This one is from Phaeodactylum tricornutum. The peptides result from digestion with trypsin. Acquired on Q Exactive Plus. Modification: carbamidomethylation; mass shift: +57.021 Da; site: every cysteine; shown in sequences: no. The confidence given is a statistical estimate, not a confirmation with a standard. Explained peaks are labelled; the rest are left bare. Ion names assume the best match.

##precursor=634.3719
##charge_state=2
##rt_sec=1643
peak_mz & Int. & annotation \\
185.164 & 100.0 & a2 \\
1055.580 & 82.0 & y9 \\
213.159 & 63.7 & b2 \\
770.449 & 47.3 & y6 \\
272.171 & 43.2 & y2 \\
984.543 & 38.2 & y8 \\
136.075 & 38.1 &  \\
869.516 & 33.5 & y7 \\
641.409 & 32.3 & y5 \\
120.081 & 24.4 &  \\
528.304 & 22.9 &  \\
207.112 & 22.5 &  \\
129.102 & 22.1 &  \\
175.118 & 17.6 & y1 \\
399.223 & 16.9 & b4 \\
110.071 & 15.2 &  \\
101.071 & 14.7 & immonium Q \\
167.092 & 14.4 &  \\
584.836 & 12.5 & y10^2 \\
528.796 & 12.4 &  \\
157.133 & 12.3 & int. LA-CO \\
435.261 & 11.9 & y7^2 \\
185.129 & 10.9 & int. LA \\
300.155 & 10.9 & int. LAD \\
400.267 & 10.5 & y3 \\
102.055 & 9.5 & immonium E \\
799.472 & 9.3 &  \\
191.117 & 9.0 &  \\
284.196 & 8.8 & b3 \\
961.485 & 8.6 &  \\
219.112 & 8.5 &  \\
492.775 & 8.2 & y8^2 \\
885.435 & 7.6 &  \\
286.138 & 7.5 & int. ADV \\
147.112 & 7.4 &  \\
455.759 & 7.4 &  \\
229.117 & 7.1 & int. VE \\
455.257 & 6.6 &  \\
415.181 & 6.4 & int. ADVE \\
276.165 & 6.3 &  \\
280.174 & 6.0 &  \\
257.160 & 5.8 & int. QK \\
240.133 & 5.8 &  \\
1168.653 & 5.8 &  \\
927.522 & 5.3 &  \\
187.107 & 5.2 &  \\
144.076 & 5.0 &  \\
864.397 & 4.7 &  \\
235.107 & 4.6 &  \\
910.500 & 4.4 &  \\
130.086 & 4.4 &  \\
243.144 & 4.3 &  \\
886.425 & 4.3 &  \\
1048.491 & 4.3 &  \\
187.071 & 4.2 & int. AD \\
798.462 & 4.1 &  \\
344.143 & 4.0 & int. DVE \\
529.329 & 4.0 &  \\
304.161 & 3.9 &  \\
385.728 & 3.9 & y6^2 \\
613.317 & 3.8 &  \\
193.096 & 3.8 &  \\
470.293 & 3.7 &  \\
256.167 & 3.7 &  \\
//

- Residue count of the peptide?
  It contains 11 residues.

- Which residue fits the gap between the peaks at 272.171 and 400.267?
  The gap equals 128.096 and corresponds to lysine (K), which has a residue mass of 128.095.

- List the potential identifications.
  VLADVEIQKPR
P(correct): 0.99
Other candidates: none

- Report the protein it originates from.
  Malonyl-CoA:ACP transacylase (MAT) domain-containing protein (PTTT1_LOCUS40495, A0A8J9T2X0), residues 268 to 278 (shared; other genes: 1).

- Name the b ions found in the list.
  b2, b3 and b4.

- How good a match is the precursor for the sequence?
  From the calculated m/z, 634.3721, an error of -0.3 ppm follows.